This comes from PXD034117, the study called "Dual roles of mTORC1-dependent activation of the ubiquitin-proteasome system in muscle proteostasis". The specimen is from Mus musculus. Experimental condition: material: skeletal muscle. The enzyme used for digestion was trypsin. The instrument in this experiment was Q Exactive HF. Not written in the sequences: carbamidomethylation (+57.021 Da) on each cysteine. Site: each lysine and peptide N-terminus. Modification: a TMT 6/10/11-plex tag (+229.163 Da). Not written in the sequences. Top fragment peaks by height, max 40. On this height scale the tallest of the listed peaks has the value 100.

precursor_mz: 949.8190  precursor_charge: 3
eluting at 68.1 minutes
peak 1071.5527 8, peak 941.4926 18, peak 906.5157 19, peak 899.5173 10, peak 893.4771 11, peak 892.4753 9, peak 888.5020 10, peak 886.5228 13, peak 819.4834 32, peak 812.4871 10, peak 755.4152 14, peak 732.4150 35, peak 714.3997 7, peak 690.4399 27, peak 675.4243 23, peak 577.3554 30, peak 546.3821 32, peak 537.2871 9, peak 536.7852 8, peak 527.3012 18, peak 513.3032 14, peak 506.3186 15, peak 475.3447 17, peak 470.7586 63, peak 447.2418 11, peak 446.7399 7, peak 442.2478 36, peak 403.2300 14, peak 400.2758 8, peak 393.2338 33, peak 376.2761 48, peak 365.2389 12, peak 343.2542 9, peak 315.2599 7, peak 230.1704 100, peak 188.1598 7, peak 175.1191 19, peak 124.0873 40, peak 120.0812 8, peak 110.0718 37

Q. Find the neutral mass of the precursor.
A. Neutral mass = 3 × (m/z − 1.00728) = 2846.435 Da.

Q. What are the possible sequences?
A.
* YLALESM(ox)CTLASSEFSHEAVK (prob. 0.99)

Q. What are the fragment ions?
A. 376.2761 y1 | 475.3447 y2 | 546.3821 y3 | 675.4243 y4 | 812.4871 y5 | 899.5173 y6 | 393.2338 b1 | 506.3186 b2 | 577.3554 b3 | 690.4399 b4 | 819.4834 b5 | 906.5157 b6 | 888.5020 b6-H2O | 365.2389 a1 | 110.0718 immonium H | 120.0812 immonium F | 230.1704 whole tag

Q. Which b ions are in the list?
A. b1, b2, b3, b4, b5 and b6.

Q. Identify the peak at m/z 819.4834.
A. At m/z 819.4834: b5, corresponding to the first 5 residues (YLALE), charge 1+.

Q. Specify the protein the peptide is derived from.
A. AP-2 complex subunit alpha-1 (Ap2a1, P17426), residues 347 to 367; the same sequence is also encoded elsewhere (other genes: 1).